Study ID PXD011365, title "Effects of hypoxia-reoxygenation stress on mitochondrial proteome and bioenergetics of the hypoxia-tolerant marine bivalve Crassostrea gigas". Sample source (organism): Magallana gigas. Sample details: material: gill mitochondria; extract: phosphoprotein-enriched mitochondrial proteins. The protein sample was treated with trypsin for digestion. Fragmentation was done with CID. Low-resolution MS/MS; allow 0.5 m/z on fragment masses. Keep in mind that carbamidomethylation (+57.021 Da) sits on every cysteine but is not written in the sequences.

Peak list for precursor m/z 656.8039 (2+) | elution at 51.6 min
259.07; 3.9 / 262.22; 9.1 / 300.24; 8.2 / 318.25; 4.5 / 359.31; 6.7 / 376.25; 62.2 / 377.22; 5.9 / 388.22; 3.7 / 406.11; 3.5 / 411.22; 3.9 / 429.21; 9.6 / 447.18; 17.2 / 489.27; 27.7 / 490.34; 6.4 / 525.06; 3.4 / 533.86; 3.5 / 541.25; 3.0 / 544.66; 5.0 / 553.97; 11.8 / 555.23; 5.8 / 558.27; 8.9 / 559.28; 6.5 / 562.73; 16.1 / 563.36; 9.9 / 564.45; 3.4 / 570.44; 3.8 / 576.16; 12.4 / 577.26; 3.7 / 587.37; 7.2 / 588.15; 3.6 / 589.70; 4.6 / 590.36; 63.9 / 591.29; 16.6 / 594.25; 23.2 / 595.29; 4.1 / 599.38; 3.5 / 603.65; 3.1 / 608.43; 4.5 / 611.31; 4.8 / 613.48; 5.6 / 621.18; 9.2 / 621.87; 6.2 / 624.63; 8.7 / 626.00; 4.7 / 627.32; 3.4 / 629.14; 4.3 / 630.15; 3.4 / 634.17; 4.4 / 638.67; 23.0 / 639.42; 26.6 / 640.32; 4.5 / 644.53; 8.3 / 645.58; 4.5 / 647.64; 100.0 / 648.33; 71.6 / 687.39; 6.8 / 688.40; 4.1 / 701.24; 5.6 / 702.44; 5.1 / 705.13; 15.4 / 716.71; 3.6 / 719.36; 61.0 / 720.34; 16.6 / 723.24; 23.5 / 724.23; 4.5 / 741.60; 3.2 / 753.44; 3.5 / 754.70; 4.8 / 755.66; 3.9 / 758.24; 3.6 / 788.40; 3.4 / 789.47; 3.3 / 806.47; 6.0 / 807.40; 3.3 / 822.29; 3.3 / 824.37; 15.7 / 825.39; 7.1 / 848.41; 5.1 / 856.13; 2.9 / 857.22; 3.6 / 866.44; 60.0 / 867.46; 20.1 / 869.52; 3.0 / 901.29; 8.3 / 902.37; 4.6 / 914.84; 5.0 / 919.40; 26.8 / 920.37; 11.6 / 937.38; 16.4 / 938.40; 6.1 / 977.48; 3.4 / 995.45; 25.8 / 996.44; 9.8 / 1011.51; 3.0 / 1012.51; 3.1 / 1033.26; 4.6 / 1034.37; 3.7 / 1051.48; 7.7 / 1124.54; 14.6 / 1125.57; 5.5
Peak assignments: 262.22 is y2 +SR, 376.25 is y3 +N, 489.27 is y4 +I, 590.36 is y5 +T, 719.36 is y6 +E, 866.44 is y7 +F, 995.45 is y8 +E, 1124.54 is y9 +E, 562.73 is y9^2+, 318.25 is b3 +STE, 447.18 is b4 +E, 594.25 is b5 +F, 723.24 is b6 +E, 824.37 is b7 +T, 937.38 is b8 +I, 1051.48 is b9 +N, 848.41 is y7-H2O, 977.48 is y8-H2O, 300.24 is b3-H2O, 429.21 is b4-H2O, 576.16 is b5-H2O, 919.40 is b8-H2O, 647.64 is p-H2O^2+, 377.22 is y3 M+1, 490.34 is y4 M+1, 577.26 is b5-H2O M+1, 591.29 is y5 M+1, 595.29 is b5 M+1, 720.34 is y6 M+1, 724.23 is b6 M+1, 825.39 is b7 M+1, 867.46 is y7 M+1, 920.37 is b8-H2O M+1, 938.40 is b8 M+1, 996.44 is y8 M+1, 1125.57 is y9 M+1
Rank 1: STEEFETINSR
Confidence: confident, 99%
Molecular formula: C54H85N15O23; Calculated monoisotopic mass: 1311.5943 Da; Matched intensity: 63%; Precursor neutral mass: 1311.593 Da; Order not shown by the fragments: S1-T2, S10-R11